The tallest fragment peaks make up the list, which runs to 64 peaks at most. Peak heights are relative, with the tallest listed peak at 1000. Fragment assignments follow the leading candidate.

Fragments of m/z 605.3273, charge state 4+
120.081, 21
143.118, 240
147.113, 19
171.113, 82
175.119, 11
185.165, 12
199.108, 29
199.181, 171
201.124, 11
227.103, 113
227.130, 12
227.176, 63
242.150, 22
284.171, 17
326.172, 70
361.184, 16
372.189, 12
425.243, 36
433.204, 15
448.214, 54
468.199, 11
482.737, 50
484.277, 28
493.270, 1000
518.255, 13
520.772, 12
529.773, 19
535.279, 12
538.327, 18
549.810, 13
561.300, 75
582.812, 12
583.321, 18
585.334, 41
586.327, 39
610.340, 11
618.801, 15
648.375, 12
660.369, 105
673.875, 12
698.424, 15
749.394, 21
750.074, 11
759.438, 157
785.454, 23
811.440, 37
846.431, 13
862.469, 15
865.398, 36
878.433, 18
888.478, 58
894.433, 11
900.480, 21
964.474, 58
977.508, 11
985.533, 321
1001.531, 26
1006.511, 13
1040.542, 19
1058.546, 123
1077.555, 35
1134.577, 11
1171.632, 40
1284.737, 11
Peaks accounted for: 147.113 is y1+ +K, 284.171 is y2+ +H, 585.334 is y5+ +TSL, 698.424 is y6+ +I, 785.454 is y7+ +S, 900.480 is y8+ +D, 1001.531 is y9+ +T, 1058.546 is y10+ +G, 529.773 is y10++, 1171.632 is y11+ +I, 586.327 is y11++, 1284.737 is y12+ +L, 750.074 is y21+++, 171.113 is b2+ +GL, 242.150 is b3+ +A, 518.255 is b10++, 1134.577 is b11+ +V, 1040.542 is y10-H2O+, 520.772 is y10-H2O++, 143.118 is a2+, 468.199 is internal-AMQH
ID: GLAMQHPATQVLIGTDSITSLHK - high, 99%
Mods: none
Chemical formula: C105H176N30O33S
Share of listed intensity explained: 22%
Bond coverage: 13 of 22
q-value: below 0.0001
Protein's organism: Mus musculus
Residues the ladder does not order: G1-L2, M4-Q10, T19-L21

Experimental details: Sample organism: Mus musculus. Sample details: material: primary myoblasts; genotype: floxed control (Tnf flox); time: 2 days differentiation; extract: cytoplasmic protein fraction. Proteins were proteolysed with trypsin. Instrument: Orbitrap Exploris 480, HCD.